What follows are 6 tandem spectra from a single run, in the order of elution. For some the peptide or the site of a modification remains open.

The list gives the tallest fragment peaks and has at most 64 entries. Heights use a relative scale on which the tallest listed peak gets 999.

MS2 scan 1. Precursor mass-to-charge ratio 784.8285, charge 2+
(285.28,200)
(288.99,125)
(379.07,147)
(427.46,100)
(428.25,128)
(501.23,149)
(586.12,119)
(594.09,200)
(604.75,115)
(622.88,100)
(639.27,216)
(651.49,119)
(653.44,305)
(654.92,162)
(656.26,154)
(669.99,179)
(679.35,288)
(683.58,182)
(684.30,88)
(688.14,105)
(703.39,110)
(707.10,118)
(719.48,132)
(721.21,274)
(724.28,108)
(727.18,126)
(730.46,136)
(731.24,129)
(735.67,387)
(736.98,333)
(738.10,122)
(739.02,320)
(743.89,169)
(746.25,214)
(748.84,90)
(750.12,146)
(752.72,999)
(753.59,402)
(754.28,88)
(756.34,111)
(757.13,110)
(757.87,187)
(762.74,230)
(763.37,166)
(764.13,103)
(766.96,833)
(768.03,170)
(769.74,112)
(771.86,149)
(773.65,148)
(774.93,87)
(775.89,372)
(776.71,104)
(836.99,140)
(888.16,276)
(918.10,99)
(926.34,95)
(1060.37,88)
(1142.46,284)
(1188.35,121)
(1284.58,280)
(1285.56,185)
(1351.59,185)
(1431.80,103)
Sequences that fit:
1) HM(+15.99)AAASAEC(+57.02)QN(+0.98)YAK (confidence 15%)
2) HM(+15.99)AAASAEC(+57.02)Q(+0.98)NYAK (confidence 10%)
Positional isomers that this scan does not fully resolve.
Ions assigned (top candidate):
| m/z | ion |
|---|---|
| 285.28 | b2 |
| 427.46 | b4 |
| 656.26 | b7 |
| 775.89 | prec-H2O++ |
| 1142.46 | y10 |
| 1188.35 | b11 |
| 1284.58 | y12 |
| 1285.56 | y12 isotope |
| 1351.59 | b12 |
| 1431.80 | y13 |

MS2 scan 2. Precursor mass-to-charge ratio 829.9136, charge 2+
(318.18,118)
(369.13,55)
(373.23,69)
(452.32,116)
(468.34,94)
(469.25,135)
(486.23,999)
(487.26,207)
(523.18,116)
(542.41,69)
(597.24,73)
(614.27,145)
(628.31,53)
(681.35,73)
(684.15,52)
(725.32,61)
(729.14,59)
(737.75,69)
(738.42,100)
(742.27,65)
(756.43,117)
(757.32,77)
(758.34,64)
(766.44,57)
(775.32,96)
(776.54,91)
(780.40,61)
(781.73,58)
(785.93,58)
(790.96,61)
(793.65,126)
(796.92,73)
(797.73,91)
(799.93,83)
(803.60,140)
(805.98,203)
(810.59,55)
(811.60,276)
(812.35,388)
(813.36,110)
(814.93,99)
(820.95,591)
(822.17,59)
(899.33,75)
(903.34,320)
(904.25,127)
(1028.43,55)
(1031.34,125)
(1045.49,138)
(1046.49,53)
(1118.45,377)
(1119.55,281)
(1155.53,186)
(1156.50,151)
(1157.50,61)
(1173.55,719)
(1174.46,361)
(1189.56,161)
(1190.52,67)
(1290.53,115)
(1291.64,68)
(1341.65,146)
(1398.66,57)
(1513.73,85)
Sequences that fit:
1) ALLATASQC(+57.02)Q(+0.98)QPAGNK (confidence 70%)
2) ALLATASQ(+0.98)C(+57.02)QQPAGNK (confidence 25%)
Positional isomers that this scan does not fully resolve.
Protein's organism: Mus musculus
Ions assigned (top candidate):
| m/z | ion |
|---|---|
| 318.18 | y3 |
| 369.13 | b4 |
| 452.32 | b5-H2O |
| 468.34 | y5-H2O |
| 469.25 | y5-NH3 |
| 486.23 | y5 |
| 487.26 | y5 isotope |
| 523.18 | b6-H2O |
| 597.24 | y6-NH3 |
| 614.27 | y6 |
| 628.31 | b7 |
| 681.35 | y13++ |
| 725.32 | y7-H2O |
| 737.75 | y14++ |
| 738.42 | b8-H2O |
| 756.43 | b8 |
| 820.95 | prec-H2O++ |
| 899.33 | b9-NH3 |
| 903.34 | y8 |
| 904.25 | y8 isotope |
| 1028.43 | b10-NH3 |
| 1031.34 | y9 |
| 1045.49 | b10 |
| 1046.49 | b10 isotope |
| 1118.45 | y10 |
| 1119.55 | y10 isotope |
| 1155.53 | b11-H2O |
| 1173.55 | b11 |
| 1174.46 | b11 isotope |
| 1189.56 | y11 |
| 1190.52 | y11 isotope |
| 1290.53 | y12 |
| 1291.64 | y12 isotope |
| 1341.65 | b13 |
| 1398.66 | b14 |

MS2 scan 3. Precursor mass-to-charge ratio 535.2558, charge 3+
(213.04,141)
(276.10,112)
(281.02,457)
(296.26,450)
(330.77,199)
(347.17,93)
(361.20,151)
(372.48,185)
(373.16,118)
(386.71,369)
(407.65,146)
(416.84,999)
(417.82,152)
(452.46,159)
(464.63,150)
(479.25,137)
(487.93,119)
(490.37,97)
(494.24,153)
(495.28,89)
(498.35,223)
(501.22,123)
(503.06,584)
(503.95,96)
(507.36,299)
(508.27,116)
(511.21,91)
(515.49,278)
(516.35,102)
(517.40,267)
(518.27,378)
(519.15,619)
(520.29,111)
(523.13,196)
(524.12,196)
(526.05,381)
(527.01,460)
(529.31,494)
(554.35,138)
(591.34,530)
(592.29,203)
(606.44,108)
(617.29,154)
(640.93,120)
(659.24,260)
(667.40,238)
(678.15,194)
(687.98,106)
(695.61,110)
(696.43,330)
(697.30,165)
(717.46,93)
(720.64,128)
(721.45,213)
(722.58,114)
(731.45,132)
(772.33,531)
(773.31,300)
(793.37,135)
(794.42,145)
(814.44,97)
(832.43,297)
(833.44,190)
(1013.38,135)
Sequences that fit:
1) YNDQ(+0.98)HIPGSPFTAR (confidence 50%)
2) YN(+0.98)DQHIPGSPFTAR (confidence 45%)
Positional isomers that this scan does not fully resolve.
Protein's organism: Mus musculus
Ions assigned (top candidate):
| m/z | ion |
|---|---|
| 296.26 | y5++ |
| 347.17 | y3 |
| 386.71 | b6++ |
| 416.84 | y8++ |
| 494.24 | y4 |
| 507.36 | b9++ |
| 529.31 | prec-H2O+++ |
| 591.34 | y5 |
| 592.29 | y5 isotope |
| 606.44 | y11++ |
| 659.24 | b5 |
| 772.33 | b6 |
| 773.31 | b6 isotope |
| 832.43 | y8 |
| 833.44 | y8 isotope |
| 1013.38 | b9 |

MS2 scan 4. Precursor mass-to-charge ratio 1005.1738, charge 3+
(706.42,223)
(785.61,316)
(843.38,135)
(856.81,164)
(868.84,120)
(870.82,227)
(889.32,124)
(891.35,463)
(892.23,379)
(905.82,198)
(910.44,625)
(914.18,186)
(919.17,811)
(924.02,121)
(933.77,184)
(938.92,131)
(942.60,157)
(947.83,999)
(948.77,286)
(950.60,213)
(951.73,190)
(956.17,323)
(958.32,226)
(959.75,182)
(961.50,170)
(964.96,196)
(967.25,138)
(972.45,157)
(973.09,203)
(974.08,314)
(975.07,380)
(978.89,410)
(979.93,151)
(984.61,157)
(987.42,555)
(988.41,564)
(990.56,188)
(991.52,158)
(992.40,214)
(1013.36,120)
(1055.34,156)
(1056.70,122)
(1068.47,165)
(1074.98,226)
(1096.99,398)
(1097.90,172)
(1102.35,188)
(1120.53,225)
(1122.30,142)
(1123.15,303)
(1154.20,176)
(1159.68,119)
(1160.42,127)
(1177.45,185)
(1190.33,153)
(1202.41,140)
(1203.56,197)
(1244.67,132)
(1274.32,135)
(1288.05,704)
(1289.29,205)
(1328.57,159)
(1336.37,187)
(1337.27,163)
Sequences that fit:
1) GLDGPP(+15.99)GPDGLQGPP(+15.99)GPP(+15.99)GTTSVAHGFLITR (confidence 35%)
Ions assigned:
| m/z | ion |
|---|---|
| 706.42 | y6 |
| 785.61 | y15++ |
| 843.38 | y7 |
| 891.35 | y27+++ |
| 919.17 | y18++ |
| 947.83 | y19++ |
| 992.40 | b11 |
| 1096.99 | y22++ |
| 1120.53 | b12 |
| 1154.20 | y23++ |
| 1177.45 | b13 |
| 1288.05 | y26++ |
| 1336.37 | y27++ |

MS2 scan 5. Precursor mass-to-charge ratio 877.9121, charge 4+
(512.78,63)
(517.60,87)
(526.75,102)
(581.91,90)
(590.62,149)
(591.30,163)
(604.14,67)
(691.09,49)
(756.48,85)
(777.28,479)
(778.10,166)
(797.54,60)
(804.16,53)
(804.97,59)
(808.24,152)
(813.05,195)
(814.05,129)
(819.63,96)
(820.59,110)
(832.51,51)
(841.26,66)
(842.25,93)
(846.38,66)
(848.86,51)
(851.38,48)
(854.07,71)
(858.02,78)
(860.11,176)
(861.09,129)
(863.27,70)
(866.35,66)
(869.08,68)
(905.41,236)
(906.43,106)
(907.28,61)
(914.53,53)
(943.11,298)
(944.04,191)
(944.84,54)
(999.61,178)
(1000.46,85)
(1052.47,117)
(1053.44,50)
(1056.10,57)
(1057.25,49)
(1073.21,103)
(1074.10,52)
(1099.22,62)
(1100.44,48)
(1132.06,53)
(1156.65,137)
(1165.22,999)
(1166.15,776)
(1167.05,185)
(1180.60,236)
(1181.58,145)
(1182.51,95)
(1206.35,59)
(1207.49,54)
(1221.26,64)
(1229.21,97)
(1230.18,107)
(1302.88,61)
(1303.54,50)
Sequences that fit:
1) FR(+0.98)C(+57.02)PETLFQPSFIGMESAGIHETTYNSIM(+15.99)K (confidence 35%)
Ions assigned:
| m/z | ion |
|---|---|
| 526.75 | b8++ |
| 756.48 | b12++ |
| 777.28 | y21+++ |
| 813.05 | b13++ |
| 848.86 | y15++ |
| 905.41 | b7 |
| 906.43 | b7 isotope |
| 914.53 | y16++ |
| 943.11 | y17++ |
| 999.61 | y18++ |
| 1052.47 | b8 |
| 1053.44 | b8 isotope |
| 1073.21 | y19++ |
| 1165.22 | y21++ |
| 1180.60 | b9 |
| 1181.58 | b9 isotope |
| 1229.21 | y22++ |
| 1302.88 | y23++ |

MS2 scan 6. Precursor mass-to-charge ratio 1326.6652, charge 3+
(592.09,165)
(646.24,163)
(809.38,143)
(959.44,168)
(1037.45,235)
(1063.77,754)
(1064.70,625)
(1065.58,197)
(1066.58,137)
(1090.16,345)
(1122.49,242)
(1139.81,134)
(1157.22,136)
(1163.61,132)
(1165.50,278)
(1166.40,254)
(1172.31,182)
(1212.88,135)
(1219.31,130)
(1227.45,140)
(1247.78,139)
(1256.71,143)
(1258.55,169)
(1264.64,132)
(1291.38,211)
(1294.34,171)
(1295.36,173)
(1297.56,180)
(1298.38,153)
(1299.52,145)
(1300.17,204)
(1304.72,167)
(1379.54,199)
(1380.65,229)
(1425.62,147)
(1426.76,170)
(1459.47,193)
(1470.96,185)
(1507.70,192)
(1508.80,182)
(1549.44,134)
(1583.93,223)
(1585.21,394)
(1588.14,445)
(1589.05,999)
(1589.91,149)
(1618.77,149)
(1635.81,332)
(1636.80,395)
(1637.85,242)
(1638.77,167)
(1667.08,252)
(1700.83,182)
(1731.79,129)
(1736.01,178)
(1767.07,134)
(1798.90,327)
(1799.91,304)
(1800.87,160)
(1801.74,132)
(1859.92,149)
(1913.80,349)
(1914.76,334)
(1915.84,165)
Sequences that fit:
1) M(+15.99)LVVLLQGTRENDDVVSEDLVQQDVQDLYEAGELK at M+1 (confidence 40%)
2) M(+15.99)LVVLLQGTREN(+0.98)DDVVSEDLVQQDVQDLYEAGELK (confidence 25%)
3) M(+15.99)LVVLLQ(+0.98)GTRENDDVVSEDLVQQDVQDLYEAGELK (confidence 5%)
4) M(+15.99)LVVLLQGTRENDDVVSEDLVQ(+0.98)QDVQDLYEAGELK (confidence 5%)
Deamidation and a 13C precursor both add about 1 Da.
Ions assigned (top candidate):
| m/z | ion |
|---|---|
| 646.24 | y6 |
| 809.38 | y7 |
| 1037.45 | y9 |
| 1090.16 | y19++ |
| 1122.49 | b20++ |
| 1139.81 | y20++ |
| 1165.50 | y10 |
| 1166.40 | y10 isotope |
| 1256.71 | b11 |
| 1264.64 | y11 |
| 1379.54 | y12 |
| 1425.62 | y25++ |
| 1470.96 | b26++ |
| 1507.70 | y13 |
| 1508.80 | y13 isotope |
| 1585.21 | b28++ |
| 1635.81 | y14 |
| 1636.80 | y14 isotope |
| 1798.90 | b16 |
| 1799.91 | b16 isotope |

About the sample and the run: Taxonomy: Mus musculus. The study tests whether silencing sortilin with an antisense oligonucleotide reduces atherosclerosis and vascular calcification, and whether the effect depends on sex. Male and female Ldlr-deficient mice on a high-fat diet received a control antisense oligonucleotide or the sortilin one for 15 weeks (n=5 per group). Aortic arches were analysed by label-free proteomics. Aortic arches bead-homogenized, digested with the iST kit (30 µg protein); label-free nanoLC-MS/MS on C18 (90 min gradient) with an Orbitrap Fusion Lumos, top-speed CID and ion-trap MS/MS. The enzyme used for digestion was trypsin. MS/MS on Orbitrap Fusion Lumos, fragmentation by CID. The fragment scans are low resolution (about ±0.5 m/z).